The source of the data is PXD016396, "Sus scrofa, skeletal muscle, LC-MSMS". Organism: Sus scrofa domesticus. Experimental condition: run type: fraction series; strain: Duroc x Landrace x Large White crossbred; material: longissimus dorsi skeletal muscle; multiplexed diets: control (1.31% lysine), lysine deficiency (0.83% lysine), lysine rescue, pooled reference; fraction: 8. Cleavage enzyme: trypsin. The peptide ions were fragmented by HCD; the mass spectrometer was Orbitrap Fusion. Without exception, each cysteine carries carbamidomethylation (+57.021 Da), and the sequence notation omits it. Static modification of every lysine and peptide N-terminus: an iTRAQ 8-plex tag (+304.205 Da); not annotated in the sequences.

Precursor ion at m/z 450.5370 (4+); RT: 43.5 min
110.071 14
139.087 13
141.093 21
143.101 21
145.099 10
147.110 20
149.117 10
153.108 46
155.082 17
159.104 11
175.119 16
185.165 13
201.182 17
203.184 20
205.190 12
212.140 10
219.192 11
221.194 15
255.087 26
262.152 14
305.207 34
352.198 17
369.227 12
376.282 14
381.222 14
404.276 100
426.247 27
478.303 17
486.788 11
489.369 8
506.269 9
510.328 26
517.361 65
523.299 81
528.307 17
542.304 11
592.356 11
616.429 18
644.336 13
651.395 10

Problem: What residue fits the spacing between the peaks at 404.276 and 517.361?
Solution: The gap comes to 113.085. The residue that fits is leucine or isoleucine (L/I), residue mass 113.084.

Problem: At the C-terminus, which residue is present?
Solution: R (arginine).

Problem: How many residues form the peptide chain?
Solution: Peptide length = 11 residues.

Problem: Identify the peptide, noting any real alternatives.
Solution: VLVLDKPGPPR
Probability: 99%
Also possible: none close

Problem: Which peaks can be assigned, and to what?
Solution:
155.08: internal PG
175.12: y1
262.15: y5^2+
352.20: y3-NH3
369.23: y3
376.28: a1
404.28: b1
426.25: y4
478.30: y6^2+
489.37: a2
506.27: y5-NH3
517.36: b2
523.30: y5
592.36: y8^2+
616.43: b3

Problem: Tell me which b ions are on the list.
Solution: b1, b2 and b3.

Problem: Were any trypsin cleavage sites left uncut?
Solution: No missed cleavages.